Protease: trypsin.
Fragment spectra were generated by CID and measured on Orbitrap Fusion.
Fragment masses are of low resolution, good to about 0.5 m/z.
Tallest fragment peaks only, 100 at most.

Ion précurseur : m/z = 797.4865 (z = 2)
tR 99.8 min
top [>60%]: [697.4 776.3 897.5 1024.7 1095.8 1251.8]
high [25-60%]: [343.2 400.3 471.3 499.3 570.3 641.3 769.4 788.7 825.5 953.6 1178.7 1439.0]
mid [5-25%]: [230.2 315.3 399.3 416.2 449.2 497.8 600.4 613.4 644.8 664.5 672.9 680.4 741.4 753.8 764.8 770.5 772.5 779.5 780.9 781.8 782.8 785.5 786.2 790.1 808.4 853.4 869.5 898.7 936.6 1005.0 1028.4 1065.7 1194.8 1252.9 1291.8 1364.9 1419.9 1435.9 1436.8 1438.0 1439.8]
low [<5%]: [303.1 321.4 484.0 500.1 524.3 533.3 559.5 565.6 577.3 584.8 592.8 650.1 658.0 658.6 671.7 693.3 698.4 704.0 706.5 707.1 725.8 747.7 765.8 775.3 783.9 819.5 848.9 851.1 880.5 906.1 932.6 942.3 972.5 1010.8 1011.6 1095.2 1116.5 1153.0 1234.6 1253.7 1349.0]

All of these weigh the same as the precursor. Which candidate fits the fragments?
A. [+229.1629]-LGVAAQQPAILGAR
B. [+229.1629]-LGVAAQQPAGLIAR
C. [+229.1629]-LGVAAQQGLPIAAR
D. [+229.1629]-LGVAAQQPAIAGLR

Pick A, [+229.1629]-LGVAAQQPAILGAR. b and y ions matched in the spectrum: 22 for A, 18 for B, 16 for C and 19 for D.

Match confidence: near certain
What each peak is: 303.1 is y3, 315.3 is a1, 343.2 is b1, 399.3 is y4-17, 400.3 is b2, 416.2 is y4, 471.3 is a3, 499.3 is b3, 500.1 is b3 isotope, 570.3 is b4, 600.4 is y6, 613.4 is a5, 641.3 is b5, 680.4 is y7-17, 697.4 is y7, 698.4 is y7 isotope, 741.4 is a6, 769.4 is b6, 770.5 is b6 isotope, 788.7 is precursor-18^2+, 808.4 is y8-17, 825.5 is y8, 869.5 is a7, 880.5 is b7-17, 897.5 is b7, 898.7 is b7 isotope, 953.6 is y9, 1024.7 is y10, 1065.7 is b9, 1095.8 is y11, 1178.7 is b10, 1194.8 is y12, 1234.6 is y13-17, 1251.8 is y13, 1252.9 is y13 isotope, 1291.8 is b11, 1349.0 is b12, 1419.9 is b13